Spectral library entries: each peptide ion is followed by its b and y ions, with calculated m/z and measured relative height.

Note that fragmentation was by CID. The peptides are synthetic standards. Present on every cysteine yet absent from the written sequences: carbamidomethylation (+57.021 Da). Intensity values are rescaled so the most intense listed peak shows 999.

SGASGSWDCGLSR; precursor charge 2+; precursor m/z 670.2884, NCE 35
1) {893.39, 999} [y7]
2) {707.31, 948} [y6]
3) {1037.45, 716} [y9]
4) {562.74, 674} [y10^2+]
5) {592.29, 579} [y5]
6) {980.43, 520} [y8]
7) {432.26, 298} [y4]
8) {1124.48, 267} [y10]
9) {262.15, 262} [y2]
10) {598.26, 256} [y11^2+]
11) {748.29, 246} [b8]
12) {1078.43, 161} [b11]
13) {633.26, 116} [b7]
14) {447.18, 112} [b6]
15) {447.20, 112} [y7^2+]
16) {303.13, 105} [b4]
17) {360.15, 76} [b5]
18) {375.24, 67} [y3]
19) {908.32, 63} [b9]
20) {216.10, 60} [b3]
21) {1165.46, 55} [b12]
22) {490.72, 46} [y8^2+]
23) {519.23, 42} [y9^2+]
24) {626.77, 37} [y12^2+]
25) {965.34, 26} [b10]
26) {1195.52, 14} [y11]
27) {354.16, 7} [y6^2+]
28) {1252.54, 2} [y12]

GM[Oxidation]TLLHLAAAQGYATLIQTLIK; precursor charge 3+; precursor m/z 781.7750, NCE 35
1) {715.47, 999} [y6]
2) {1099.11, 732} [b21^2+]
3) {1042.56, 640} [b20^2+]
4) {707.86, 576} [b14^2+]
5) {672.34, 575} [b13^2+]
6) {814.93, 518} [b16^2+]
7) {929.60, 478} [y8]
8) {602.39, 431} [y5]
9) {871.47, 406} [b17^2+]
10) {935.50, 404} [b18^2+]
11) {1000.64, 368} [y9]
12) {758.38, 306} [b15^2+]
13) {474.33, 303} [y4]
14) {828.56, 240} [y7]
15) {986.02, 204} [b19^2+]
16) {1220.72, 159} [y11]
17) {710.41, 156} [y13^2+]
18) {562.30, 151} [b11^2+]
19) {498.27, 147} [b10^2+]
20) {995.53, 143} [b10]
21) {669.34, 132} [b6]
22) {590.81, 125} [b12^2+]
23) {924.50, 123} [b9]
24) {853.46, 121} [b8]
25) {1123.59, 105} [b11]
26) {260.20, 104} [y2]
27) {674.90, 93} [y12^2+]
28) {1163.70, 83} [y10]
29) {582.36, 78} [y10^2+]
30) {373.28, 72} [y3]
31) {610.87, 55} [y11^2+]
32) {1180.61, 53} [b12]
33) {906.52, 39} [y17^2+]
34) {1019.61, 39} [y19^2+]
35) {1343.68, 37} [b13]
36) {500.82, 29} [y9^2+]
37) {462.75, 27} [b9^2+]
38) {419.20, 24} [b4]
39) {1348.78, 23} [y12]
40) {465.31, 22} [y8^2+]
41) {532.28, 17} [b5]
42) {1143.65, 14} [y21^2+]
43) {391.72, 14} [b7^2+]
44) {335.17, 14} [b6^2+]
45) {1414.71, 12} [b14]
46) {427.23, 10} [b8^2+]
47) {358.24, 10} [y6^2+]
48) {1419.82, 8} [y13]
49) {306.11, 6} [b3]
50) {1628.85, 2} [b16]
51) {1561.89, 2} [y15]

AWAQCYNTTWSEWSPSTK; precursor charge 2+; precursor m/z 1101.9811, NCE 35
1) {921.43, 999} [y8]
2) {519.28, 679} [y5]
3) {973.42, 604} [y16^2+]
4) {432.25, 581} [y4]
5) {1309.61, 559} [y11]
6) {1208.56, 536} [y10]
7) {1423.65, 514} [y12]
8) {705.36, 490} [y6]
9) {1771.72, 490} [b14]
10) {937.90, 374} [y15^2+]
11) {834.40, 371} [y7]
12) {1684.68, 366} [b13]
13) {1746.74, 341} [y14]
14) {1586.71, 330} [y13]
15) {995.40, 251} [b8]
16) {1282.53, 215} [b10]
17) {780.31, 184} [b6]
18) {1498.61, 182} [b12]
19) {1107.51, 177} [y9]
20) {894.36, 136} [b7]
21) {873.88, 111} [y14^2+]
22) {1066.46, 98} [y17^2+]
23) {1369.56, 81} [b11]
24) {617.25, 79} [b5]
25) {1874.80, 65} [y15]
26) {1945.84, 47} [y16]
27) {655.31, 46} [y11^2+]
28) {457.22, 46} [b4]
29) {1955.80, 29} [b16]
30) {1868.77, 25} [b15]
31) {329.16, 18} [b3]
32) {335.19, 6} [y3]
33) {554.26, 3} [y9^2+]

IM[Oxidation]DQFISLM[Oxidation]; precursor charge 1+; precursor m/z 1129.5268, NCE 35
1) {964.48, 999} [b8]
2) {764.36, 627} [b6]
3) {851.40, 306} [b7]
4) {651.28, 222} [b5]
5) {869.41, 82} [y7]
6) {504.21, 80} [b4]
7) {626.32, 78} [y5]
8) {479.25, 66} [y4]
9) {376.15, 43} [b3]
10) {754.38, 26} [y6]
11) {366.17, 3} [y3]
12) {1016.44, 3} [y8]

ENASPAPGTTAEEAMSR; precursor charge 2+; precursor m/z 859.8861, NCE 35
1) {1149.52, 999} [y11]
2) {1317.61, 517} [y13]
3) {659.31, 456} [y13^2+]
4) {702.82, 112} [y14^2+]
5) {570.25, 88} [b6]
6) {575.26, 83} [y11^2+]
7) {402.16, 65} [b4]
8) {894.40, 63} [y8]
9) {464.23, 52} [y4]
10) {793.35, 45} [y7]
11) {1220.56, 44} [y12]
12) {738.34, 44} [y15^2+]
13) {1404.64, 43} [y14]
14) {722.31, 43} [y6]
15) {593.27, 41} [y5]
16) {795.36, 37} [y16^2+]
17) {1052.47, 36} [y10]
18) {393.19, 27} [y3]
19) {825.37, 25} [b9]
20) {995.45, 24} [y9]
21) {315.13, 22} [b3]
22) {926.42, 19} [b10]
23) {1457.62, 16} [b15]
24) {1475.68, 15} [y15]
25) {1255.54, 13} [b13]
26) {997.46, 12} [b11]
27) {1126.50, 12} [b12]
28) {724.33, 11} [b8]
29) {1326.58, 11} [b14]
30) {1544.65, 10} [b16]
31) {610.78, 6} [y12^2+]
32) {667.30, 6} [b7]
33) {499.21, 5} [b5]
34) {244.09, 4} [b2]
35) {262.15, 4} [y2]
36) {498.23, 2} [y9^2+]
37) {447.70, 2} [y8^2+]
38) {1589.72, 1} [y16]